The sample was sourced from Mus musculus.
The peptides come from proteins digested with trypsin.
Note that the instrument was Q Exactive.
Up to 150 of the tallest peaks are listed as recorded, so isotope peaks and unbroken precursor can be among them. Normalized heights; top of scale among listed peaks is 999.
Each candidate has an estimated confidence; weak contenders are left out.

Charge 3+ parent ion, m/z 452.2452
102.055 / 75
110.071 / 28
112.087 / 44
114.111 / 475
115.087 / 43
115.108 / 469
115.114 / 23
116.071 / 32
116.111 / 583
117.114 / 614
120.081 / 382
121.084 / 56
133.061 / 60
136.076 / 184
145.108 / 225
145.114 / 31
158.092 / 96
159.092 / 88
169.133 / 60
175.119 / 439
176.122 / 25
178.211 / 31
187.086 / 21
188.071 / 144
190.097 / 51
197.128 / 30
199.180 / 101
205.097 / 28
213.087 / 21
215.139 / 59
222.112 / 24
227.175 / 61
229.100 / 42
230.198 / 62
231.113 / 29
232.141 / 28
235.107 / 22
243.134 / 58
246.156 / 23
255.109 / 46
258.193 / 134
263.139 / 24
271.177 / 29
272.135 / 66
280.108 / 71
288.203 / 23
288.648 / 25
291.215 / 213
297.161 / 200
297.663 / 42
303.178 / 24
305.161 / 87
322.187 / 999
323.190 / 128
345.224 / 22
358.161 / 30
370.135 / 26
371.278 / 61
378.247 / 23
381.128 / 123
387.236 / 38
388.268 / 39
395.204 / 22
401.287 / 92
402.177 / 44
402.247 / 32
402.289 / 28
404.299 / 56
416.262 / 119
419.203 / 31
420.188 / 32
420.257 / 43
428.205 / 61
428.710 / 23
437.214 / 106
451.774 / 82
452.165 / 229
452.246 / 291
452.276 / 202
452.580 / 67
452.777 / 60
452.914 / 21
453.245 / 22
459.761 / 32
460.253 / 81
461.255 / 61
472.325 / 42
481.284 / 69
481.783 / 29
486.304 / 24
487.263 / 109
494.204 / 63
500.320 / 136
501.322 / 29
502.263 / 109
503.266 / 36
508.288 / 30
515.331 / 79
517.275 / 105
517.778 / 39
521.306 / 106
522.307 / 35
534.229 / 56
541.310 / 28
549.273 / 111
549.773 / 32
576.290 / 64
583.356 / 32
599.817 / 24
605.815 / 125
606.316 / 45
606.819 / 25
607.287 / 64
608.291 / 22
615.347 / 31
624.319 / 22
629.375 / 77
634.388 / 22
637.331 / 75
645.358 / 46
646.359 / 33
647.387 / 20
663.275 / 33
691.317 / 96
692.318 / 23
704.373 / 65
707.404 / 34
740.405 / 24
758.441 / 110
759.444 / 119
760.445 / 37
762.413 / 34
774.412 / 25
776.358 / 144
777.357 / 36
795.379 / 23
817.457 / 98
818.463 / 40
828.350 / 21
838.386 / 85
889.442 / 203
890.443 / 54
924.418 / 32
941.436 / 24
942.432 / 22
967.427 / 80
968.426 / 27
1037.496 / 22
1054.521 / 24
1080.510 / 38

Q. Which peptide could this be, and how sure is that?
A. [iTRAQ4plex]-ILEFDRDFR - 0.99

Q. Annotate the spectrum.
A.
175.119 y1
322.187 y2
437.214 y3
297.161 y4(2+)
428.205 y6(2+)
549.273 y8(2+)
258.193 b1
371.278 b2
500.320 b3
647.387 b4
762.413 b5
459.761 b6(2+)
517.275 b7(2+)
158.092 y1-NH3
305.161 y2-NH3
419.203 y3-H2O
420.188 y3-NH3
576.290 y4-NH3
288.648 y4-NH3(2+)
691.317 y5-NH3
838.386 y6-NH3
967.427 y7-NH3
1080.510 y8-NH3
629.375 b4-H2O
230.198 a1
472.325 a3
452.246 precursor(3+)
215.139 int LE-CO
243.134 int LE
272.135 int DR
534.229 int FDRD
102.055 immonium E
112.087 immonium R-NH3
120.081 immonium F
145.108 whole tag
114.111 tag reporter
115.108 tag reporter
115.114 tag reporter
116.111 tag reporter
117.114 tag reporter
121.084 immonium F iso1
176.122 y1 iso1
297.663 y4(2+) iso1
323.190 y2 iso1
428.710 y6(2+) iso1
452.580 precursor(3+) iso1
452.914 precursor(3+) iso2
453.245 precursor(3+) iso3
501.322 b3 iso1
517.778 b7(2+) iso1
549.773 y8(2+) iso1
692.318 y5-NH3 iso1
968.426 y7-NH3 iso1

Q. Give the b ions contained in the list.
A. b1, b2, b3, b4, b5, b6 and b7.

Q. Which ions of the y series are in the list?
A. y1, y2, y3, y4, y6 and y8.